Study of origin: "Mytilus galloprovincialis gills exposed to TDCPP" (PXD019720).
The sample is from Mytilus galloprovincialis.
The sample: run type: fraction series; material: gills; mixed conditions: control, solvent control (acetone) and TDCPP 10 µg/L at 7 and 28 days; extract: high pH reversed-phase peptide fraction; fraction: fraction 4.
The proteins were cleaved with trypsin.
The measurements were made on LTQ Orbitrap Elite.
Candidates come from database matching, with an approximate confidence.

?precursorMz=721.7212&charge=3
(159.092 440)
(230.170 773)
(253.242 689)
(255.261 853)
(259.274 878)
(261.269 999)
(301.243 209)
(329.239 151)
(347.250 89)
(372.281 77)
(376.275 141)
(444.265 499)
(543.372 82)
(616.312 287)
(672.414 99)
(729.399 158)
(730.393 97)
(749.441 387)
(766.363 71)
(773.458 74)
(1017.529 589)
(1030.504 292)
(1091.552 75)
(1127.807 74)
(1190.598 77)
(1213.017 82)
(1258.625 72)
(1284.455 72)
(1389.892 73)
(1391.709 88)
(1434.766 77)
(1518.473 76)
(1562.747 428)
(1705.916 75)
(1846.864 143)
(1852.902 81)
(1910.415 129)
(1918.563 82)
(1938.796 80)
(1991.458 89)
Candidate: [+229.1629]-VN[+0.9840]GDLWDLDRPFEK[+229.1629]
Confidence in the match: firm, 99%
Chemical formula: C93[13C]8H153N21[15N]2O29; Mass error: +0.2 ppm; Matched intensity: 36%; Bond coverage: 8 of 13; Measured neutral mass: 2162.142 Da; Order taken from the database: G3-D4, W6-D7, L8-D9, P11-E13
Explained peaks:
159.092,imm. W
230.170,whole tag
301.243,a1
329.239,b1
376.275,y1
444.265,b2
616.312,b4
729.399,b5
749.441,y4
1030.504,b7
1258.625,b9
1434.766,y9